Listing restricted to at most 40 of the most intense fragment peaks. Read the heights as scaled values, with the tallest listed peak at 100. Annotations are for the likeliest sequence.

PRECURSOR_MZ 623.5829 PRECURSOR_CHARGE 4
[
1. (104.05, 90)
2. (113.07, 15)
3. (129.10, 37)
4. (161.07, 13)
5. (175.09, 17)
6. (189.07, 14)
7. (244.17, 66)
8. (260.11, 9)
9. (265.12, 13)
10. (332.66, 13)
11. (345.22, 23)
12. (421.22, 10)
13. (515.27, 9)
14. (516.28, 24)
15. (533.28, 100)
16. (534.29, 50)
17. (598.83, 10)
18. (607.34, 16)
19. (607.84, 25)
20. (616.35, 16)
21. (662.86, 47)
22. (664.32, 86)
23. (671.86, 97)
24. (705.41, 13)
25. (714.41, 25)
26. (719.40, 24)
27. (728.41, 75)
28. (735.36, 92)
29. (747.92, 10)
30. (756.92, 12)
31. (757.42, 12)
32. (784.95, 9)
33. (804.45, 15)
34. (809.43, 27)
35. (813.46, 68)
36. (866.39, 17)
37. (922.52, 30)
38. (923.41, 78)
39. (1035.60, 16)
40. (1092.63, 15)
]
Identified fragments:
244.17: y2 +PK
345.22: y3 +T
533.28: y5 +GM
664.32: y6 +M
332.66: y6++
735.36: y7 +A
866.39: y8 +M
923.41: y9 +G
421.22: b3 +EYK
534.29: b4 +L
607.84: b10++
671.86: b11++ +Q
728.41: b12++ +L
784.95: b13++ +L
813.46: b14++ +G
129.10: y1-H2O
515.27: y5-H2O
516.28: b4-H2O
598.83: b10-H2O++
662.86: b11-H2O++
719.40: b12-H2O++
804.45: b14-H2O++
265.12: a2
161.07: int GM-CO
189.07: int GM
260.11: int GMA
104.05: imm(M)
Sequence: EYKLPVIHYAQLLGMAMGMTPK, probability 0.99
Modified residues: none
Molecular formula: C114H183N27O29S3
Share of listed intensity explained: 83%
Taxon: Methanococcus maripaludis
Measured neutral mass: 2490.302 Da

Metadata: Organisms in this study: Nitratidesulfovibrio vulgaris str. Hildenborough and Methanococcus maripaludis S2. Sample details: material: whole cells; medium: CCMA medium, anaerobic, 37 °C; time: stationary phase. Digested with trypsin. The mass spectrometer used was Orbitrap Exploris 480, with HCD as the fragmentation method.